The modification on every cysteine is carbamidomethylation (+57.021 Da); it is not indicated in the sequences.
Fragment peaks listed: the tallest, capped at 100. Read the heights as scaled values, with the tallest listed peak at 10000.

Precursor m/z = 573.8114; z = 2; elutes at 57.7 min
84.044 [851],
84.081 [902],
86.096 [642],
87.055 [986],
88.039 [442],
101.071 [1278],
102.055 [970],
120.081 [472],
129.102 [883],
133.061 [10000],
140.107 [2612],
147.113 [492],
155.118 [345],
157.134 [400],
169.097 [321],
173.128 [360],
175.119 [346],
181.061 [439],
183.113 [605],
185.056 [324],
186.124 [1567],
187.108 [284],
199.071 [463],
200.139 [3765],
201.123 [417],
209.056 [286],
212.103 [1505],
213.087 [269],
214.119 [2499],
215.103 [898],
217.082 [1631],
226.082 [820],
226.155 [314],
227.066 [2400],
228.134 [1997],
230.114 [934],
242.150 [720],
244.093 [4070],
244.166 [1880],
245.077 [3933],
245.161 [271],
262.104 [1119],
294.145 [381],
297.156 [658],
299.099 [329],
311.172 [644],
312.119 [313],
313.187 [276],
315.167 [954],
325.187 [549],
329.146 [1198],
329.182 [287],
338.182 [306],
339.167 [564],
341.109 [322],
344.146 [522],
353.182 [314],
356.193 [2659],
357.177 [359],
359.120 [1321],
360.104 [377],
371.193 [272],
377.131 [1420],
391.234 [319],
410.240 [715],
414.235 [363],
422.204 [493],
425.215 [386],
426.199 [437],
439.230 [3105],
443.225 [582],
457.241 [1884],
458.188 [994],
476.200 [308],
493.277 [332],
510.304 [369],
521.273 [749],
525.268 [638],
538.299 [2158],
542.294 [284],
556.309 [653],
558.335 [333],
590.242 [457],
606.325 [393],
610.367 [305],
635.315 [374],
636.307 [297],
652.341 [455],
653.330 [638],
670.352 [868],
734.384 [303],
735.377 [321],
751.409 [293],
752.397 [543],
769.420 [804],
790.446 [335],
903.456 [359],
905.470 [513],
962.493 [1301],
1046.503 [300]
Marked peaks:
- 147.113: y1 +K
- 244.166: y2 +P
- 391.234: y3 +F
- 606.325: y5 +TN
- 790.446: y6 +K(prop)
- 905.470: y7 +D
- 962.493: y8 +G
- 242.150: b2 +K(prop)G
- 357.177: b3 +D
- 903.456: b7
- 129.102: y1-H2O
- 226.155: y2-H2O
- 339.167: b3-H2O
- 443.225: b7-H2O 2+
- 157.134: a1
- 329.182: a3
- 84.081: immonium K-NH3
- 87.055: immonium N
- 88.039: immonium D
- 120.081: immonium F
Interpretation: K(prop)GDK(prop)TNFPK
ID confidence: 0.40

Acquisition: Species in the dataset: Escherichia coli and Homo sapiens. The sample: strain: A549; material: cells; treatment: no fixation; dose: 1 mM labeling reagent; time: 30 min labeling; medium: Ham's F-12K with 10% FBS. Digested with trypsin. MS2 spectra: HCD, acquired on Orbitrap Eclipse.